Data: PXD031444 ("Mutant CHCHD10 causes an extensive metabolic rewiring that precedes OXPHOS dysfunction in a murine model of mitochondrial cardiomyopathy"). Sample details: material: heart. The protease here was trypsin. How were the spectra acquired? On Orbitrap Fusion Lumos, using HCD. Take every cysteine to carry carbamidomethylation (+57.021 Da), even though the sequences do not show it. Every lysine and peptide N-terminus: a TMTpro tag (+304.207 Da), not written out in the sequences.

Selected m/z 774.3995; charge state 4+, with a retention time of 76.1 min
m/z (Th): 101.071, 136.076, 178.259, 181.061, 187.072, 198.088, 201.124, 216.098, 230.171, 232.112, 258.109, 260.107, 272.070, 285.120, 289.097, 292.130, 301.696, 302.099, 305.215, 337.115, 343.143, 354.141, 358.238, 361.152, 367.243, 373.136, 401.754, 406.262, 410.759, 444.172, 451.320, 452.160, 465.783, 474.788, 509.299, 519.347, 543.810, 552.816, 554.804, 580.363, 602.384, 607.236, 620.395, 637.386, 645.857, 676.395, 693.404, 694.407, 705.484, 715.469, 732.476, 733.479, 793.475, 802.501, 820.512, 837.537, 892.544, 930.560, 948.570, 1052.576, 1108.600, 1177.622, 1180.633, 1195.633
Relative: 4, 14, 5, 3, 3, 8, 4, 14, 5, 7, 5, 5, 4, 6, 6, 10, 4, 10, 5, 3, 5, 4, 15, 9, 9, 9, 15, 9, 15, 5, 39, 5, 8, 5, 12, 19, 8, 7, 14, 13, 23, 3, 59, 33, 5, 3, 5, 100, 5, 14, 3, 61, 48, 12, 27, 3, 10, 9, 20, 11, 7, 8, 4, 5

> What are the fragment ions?
451.32  y1 +K
580.36  y2 +E
637.39  y3 +G
694.41  y4 +G
793.48  y5 +V
892.54  y6 +V
1052.58  y7 +C
1180.63  y8 +Q
406.26  b1 +T
519.35  b2 +L
620.40  b3 +T
733.48  b4 +I
820.51  b5 +S
948.57  b6 +Q
1108.60  b7 +C
1195.63  b8 +S
676.40  y4-H2O
602.38  b3-H2O
715.47  b4-H2O
802.50  b5-H2O
930.56  b6-H2O
1177.62  b8-H2O
705.48  a4
187.07  internal AD
198.09  internal SQ-H2O
201.12  internal IS
216.10  internal SQ
232.11  internal CV-CO
258.11  internal DAA
260.11  internal CV
289.10  internal QC
292.13  internal YQ
302.10  internal ADD
343.14  internal CSL-H2O
361.15  internal CSL
373.14  internal ADDA
452.16  internal YQC
101.07  immonium Q
136.08  immonium Y
305.22  whole tag

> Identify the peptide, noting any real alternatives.
TLTISQCSLADDAAYQCVVGGEK (0.99)